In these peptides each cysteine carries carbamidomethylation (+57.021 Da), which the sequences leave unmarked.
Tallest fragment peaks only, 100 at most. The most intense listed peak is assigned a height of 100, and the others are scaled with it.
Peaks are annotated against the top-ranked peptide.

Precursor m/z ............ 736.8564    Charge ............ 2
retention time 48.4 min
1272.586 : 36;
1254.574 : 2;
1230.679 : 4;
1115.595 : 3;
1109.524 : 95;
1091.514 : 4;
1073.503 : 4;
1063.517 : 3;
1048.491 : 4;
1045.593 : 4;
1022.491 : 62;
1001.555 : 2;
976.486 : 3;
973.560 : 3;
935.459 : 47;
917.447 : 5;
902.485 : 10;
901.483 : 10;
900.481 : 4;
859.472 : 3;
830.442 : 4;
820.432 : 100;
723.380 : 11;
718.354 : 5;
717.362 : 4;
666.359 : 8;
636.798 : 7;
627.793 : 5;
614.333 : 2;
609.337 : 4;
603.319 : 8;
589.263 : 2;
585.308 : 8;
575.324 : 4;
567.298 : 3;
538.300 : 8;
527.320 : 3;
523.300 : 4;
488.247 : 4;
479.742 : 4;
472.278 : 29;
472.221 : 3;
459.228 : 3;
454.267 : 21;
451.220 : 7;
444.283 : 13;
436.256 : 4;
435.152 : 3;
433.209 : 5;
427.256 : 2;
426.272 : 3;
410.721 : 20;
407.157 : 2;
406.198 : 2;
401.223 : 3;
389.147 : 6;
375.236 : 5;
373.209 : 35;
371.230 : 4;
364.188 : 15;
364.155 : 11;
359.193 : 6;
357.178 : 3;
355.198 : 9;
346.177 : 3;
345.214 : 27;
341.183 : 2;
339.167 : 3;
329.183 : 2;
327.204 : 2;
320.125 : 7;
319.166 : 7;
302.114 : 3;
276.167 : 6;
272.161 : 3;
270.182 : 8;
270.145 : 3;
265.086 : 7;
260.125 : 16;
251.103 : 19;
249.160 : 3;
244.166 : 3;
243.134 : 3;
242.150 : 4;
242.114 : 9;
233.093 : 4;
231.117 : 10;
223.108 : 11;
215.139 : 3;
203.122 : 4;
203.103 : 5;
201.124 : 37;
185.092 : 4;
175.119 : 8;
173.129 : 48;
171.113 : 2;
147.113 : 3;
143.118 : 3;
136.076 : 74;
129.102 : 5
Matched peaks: 820.43 y8; 1109.52 y11; 136.08 immonium Y; 1022.49 y10; 173.13 a2; 935.46 y9; 201.12 b2; 1272.59 y12; 410.72 y8^2; 251.10 internal YS; 364.19 b3; 723.38 y7; 223.11 internal YS-CO; 175.12 y1; 538.30 y4; 666.36 y6; 451.22 b4; 636.80 y12^2; 276.17 y2; 375.24 y3; 433.21 b4-H2O; 917.45 y9-H2O; 627.79 y12-H2O^2; 233.09 internal YS-H2O; 1091.51 y11-H2O; 609.34 y5; 459.23 y9-H2O^2; 346.18 b3-H2O; 1254.57 y12-H2O
Assignment: SLYSSS[Formyl]PGGAYVTR - good, 90%
Modified residues: formylation on S6; Chemical formula: C64H97N17O23; Calculated monoisotopic mass: 1471.6943 Da; Precursor mass error: +2.7 ppm; Intensity explained: 61%; Cleavages seen: 12 of 13; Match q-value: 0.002; Source protein: Vimentin (VIM, P48670); Residues: 33-46; Protein's organism: Cricetulus griseus; Measured neutral mass: 1471.698 Da; Order taken from the database: S1-L2

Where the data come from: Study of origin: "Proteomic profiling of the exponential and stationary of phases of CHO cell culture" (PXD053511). Sample species: Cricetulus griseus. The sample: strain: CHO-K1GS (non-antibody producing); material: cell pellet; medium: CD FortiCHO with 4 mM L-glutamine; treatment: cycloheximide before harvest; dose: 100 µg/ml for 5 min; time: 96 h (exponential phase). Peptides were generated by digestion with trypsin. Spectra were recorded on Orbitrap Eclipse using HCD fragmentation.